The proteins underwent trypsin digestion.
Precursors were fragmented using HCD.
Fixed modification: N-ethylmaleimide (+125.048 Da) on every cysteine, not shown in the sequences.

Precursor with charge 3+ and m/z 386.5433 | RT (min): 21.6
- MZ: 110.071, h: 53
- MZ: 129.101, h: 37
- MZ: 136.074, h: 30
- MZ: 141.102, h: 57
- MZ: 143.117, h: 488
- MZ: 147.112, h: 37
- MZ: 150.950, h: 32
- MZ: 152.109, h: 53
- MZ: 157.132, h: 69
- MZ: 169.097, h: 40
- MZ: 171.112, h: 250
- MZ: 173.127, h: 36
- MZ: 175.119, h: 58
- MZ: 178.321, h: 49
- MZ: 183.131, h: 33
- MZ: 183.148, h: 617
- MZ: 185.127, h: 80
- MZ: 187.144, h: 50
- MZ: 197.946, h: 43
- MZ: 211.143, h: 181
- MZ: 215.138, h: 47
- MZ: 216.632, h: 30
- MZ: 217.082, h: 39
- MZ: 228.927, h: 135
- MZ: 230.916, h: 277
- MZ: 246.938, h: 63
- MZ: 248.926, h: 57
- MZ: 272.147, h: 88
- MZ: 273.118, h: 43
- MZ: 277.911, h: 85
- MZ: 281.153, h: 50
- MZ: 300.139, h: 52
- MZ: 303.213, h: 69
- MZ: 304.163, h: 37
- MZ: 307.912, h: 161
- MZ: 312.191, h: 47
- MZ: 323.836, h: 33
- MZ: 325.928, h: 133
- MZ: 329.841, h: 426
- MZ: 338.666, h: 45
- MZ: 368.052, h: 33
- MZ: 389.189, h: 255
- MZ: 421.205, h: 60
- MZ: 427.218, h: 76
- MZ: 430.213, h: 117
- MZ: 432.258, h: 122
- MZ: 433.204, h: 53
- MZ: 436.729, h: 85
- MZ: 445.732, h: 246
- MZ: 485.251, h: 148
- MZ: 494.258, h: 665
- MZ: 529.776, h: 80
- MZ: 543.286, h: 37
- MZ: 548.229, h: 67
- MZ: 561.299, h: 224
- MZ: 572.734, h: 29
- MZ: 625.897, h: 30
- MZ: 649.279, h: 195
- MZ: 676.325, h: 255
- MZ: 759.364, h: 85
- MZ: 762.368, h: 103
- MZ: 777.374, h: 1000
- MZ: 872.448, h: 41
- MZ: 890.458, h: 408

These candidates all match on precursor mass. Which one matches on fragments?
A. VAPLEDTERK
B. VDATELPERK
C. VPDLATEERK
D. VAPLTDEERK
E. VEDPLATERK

D, which is VAPLTDEERK. How many b and y ions match? 12 for A, 6 for B, 8 for C, 16 for D and 6 for E.

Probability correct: 99%
Interpreted peaks:
m/z 777.374: y6
m/z 494.258: y8^2
m/z 183.148: internal-PL-28
m/z 143.117: a2
m/z 329.841: y8^3
m/z 890.458: y7
m/z 389.189: y6^2
m/z 676.325: y5
m/z 171.112: b2
m/z 445.732: y7^2
m/z 561.299: y4
m/z 211.143: internal-PL
m/z 485.251: y8-18^2
m/z 432.258: y3
m/z 272.147: y4-18^2
m/z 436.729: y7-18^2
m/z 759.364: y6-18
m/z 529.776: y9^2
m/z 427.218: internal-PLTD
m/z 303.213: y2
m/z 141.102: internal-AP-28
m/z 152.109: y2^2
m/z 187.144: internal-LT-28
m/z 281.153: y4^2
m/z 215.138: internal-LT
m/z 312.191: internal-PLT
m/z 338.666: y5^2
m/z 872.448: y7-18
m/z 169.097: internal-AP
m/z 217.082: internal-TD
m/z 129.101: y1-18
m/z 543.286: y4-18
m/z 147.112: y1
m/z 216.632: y3^2